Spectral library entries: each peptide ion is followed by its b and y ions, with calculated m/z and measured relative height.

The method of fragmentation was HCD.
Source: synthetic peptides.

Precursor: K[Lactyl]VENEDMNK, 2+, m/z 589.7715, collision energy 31
147.113 [27] y(1)
261.156 [37] y(2)
300.192 [37] b(2)
375.658 [1] y(6)^2+
392.196 [19] y(3)
429.234 [14] b(3)
459.697 [1] b(7)^2+
507.223 [15] y(4)
543.277 [3] b(4)
636.266 [10] y(5)
672.320 [3] b(5)
750.309 [30] y(6)
787.347 [5] b(6)
879.351 [100] y(7)
918.387 [1] b(7)
978.420 [30] y(8)
1032.430 [2] b(8)

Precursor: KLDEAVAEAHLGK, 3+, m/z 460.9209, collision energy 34
147.113 [12] y(1)
204.134 [27] y(2)
227.642 [14] y(4)^2+
242.186 [7] b(2)
263.161 [17] y(5)^2+
317.218 [41] y(3)
357.213 [14] b(3)
363.201 [15] y(7)^2+
454.277 [44] y(4)
486.256 [28] b(4)
525.314 [52] y(5)
532.772 [3] b(10)^2+
557.293 [81] b(5)
654.357 [48] y(6)
656.361 [36] b(6)
725.394 [100] y(7)
727.398 [20] b(7)
824.462 [15] y(8)
856.441 [6] b(8)
895.500 [9] y(9)
927.478 [7] b(9)

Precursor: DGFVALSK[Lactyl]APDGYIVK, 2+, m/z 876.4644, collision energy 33
147.113 [12] y(1)
173.056 [5] b(2)
246.181 [14] y(2)
320.124 [96] b(3)
359.265 [13] y(3)
419.193 [29] b(4)
490.230 [32] b(5)
522.329 [7] y(4)
531.795 [1] y(9)^2+
575.311 [5] y(10)^2+
579.350 [41] y(5)
603.314 [5] b(6)
690.346 [4] b(7)
694.377 [3] y(6)
791.430 [100] y(7)
862.467 [61] y(8)
890.462 [2] b(8)
961.499 [1] b(9)
1062.583 [23] y(9)
1149.615 [63] y(10)
1262.699 [31] y(11)
1333.736 [29] y(12)
1432.805 [5] y(13)

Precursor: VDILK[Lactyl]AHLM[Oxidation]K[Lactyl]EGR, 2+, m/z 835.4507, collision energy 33
175.119 [100] y(1)
215.103 [21] b(2)
232.140 [35] y(2)
328.187 [62] b(3)
361.183 [19] y(3)
958.477 [44] y(7)
1029.515 [20] y(8)

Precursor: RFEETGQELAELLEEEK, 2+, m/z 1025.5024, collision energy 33
147.113 [34] y(1)
276.155 [39] y(2)
405.198 [27] y(3)
433.219 [7] b(3)
489.220 [14] b(8)^2+
534.241 [36] y(4)
545.762 [29] b(9)^2+
562.262 [19] b(4)
581.280 [32] b(10)^2+
645.802 [26] b(11)^2+
647.325 [32] y(5)
663.310 [7] b(5)
702.344 [10] b(12)^2+
720.331 [7] b(6)
760.409 [22] y(6)
848.390 [16] b(7)
889.451 [17] y(7)
960.488 [10] y(8)
977.432 [64] b(8)
1073.573 [4] y(9)
1090.516 [29] b(9)
1161.553 [41] b(10)
1290.596 [100] b(11)
1387.695 [19] y(12)
1403.680 [45] b(12)
1488.743 [24] y(13)
1516.764 [30] b(13)
1617.785 [12] y(14)
1645.807 [34] b(14)
1746.828 [9] y(15)
1774.849 [19] b(15)
1903.892 [11] b(16)

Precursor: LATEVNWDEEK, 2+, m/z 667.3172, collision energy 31
147.113 [85] y(1)
185.128 [100] b(2)
276.155 [16] y(2)
286.176 [13] b(3)
405.198 [23] y(3)
410.677 [1] y(6)^2+
415.219 [17] b(4)
460.211 [5] y(7)^2+
514.287 [3] b(5)
520.225 [38] y(4)
524.733 [1] y(8)^2+
575.257 [5] y(9)^2+
610.775 [3] y(10)^2+
628.330 [1] b(6)
706.304 [40] y(5)
814.409 [1] b(7)
820.347 [91] y(6)
919.416 [87] y(7)
929.436 [1] b(8)
1048.458 [39] y(8)
1149.506 [72] y(9)
1187.521 [1] b(10)
1220.543 [29] y(10)

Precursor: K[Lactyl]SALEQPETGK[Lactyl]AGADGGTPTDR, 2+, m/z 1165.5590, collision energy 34
175.119 [23] y(1)
288.155 [16] b(2)
359.193 [71] b(3)
472.277 [13] b(4)
488.246 [29] y(4)
509.233 [2] y(11)^2+
589.294 [3] y(5)
601.319 [7] b(5)
646.315 [4] y(6)
703.337 [59] y(7)
729.378 [9] b(6)
801.374 [4] y(16)^2+
818.364 [12] y(8)
889.401 [7] y(9)
946.422 [31] y(10)
1017.460 [27] y(11)
1217.576 [7] y(12)
1274.597 [27] y(13)
1375.645 [18] y(14)
1504.687 [5] y(15)
1601.740 [100] y(16)
1729.799 [9] y(17)
1858.841 [6] y(18)

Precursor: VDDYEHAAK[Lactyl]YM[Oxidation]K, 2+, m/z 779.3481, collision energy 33
147.113 [60] y(1)
215.103 [22] b(2)
294.148 [61] y(2)
330.130 [100] b(3)
457.212 [38] y(3)
468.734 [47] y(7)^2+
551.246 [16] b(9)^2+
614.787 [13] y(9)^2+
622.235 [14] b(5)
657.328 [17] y(4)
672.300 [19] y(10)^2+
728.365 [43] y(5)
729.814 [39] y(11)^2+
759.294 [54] b(6)
799.402 [49] y(6)
830.332 [60] b(7)
901.369 [53] b(8)
936.461 [56] y(7)
1065.503 [27] y(8)
1101.485 [77] b(9)
1264.548 [31] b(10)
1343.594 [14] y(10)

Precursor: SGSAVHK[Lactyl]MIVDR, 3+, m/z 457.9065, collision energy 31
145.061 [43] b(2)
175.119 [100] y(1)
232.093 [9] b(3)
290.146 [36] y(2)
389.214 [35] y(3)
417.231 [11] y(6)^2+
485.761 [58] y(7)^2+
502.298 [24] y(4)
535.295 [21] y(8)^2+
539.257 [3] b(6)
570.813 [16] y(9)^2+
614.329 [25] y(10)^2+
633.339 [21] y(5)
642.840 [29] y(11)^2+
739.373 [1] b(7)
833.455 [25] y(6)
870.414 [1] b(8)
970.514 [32] y(7)
1069.582 [1] y(8)

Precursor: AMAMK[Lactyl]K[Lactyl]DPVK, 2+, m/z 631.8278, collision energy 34
147.113 [30] y(1)
203.085 [81] b(2)
246.181 [6] y(2)
274.122 [49] b(3)
343.234 [85] y(3)
403.201 [21] b(6)^2+
405.162 [2] b(4)
429.750 [8] y(6)^2+
458.261 [31] y(4)
495.270 [19] y(7)^2+
530.789 [7] y(8)^2+
605.279 [3] b(5)
658.377 [64] y(5)
858.493 [93] y(6)
989.534 [67] y(7)
1060.571 [100] y(8)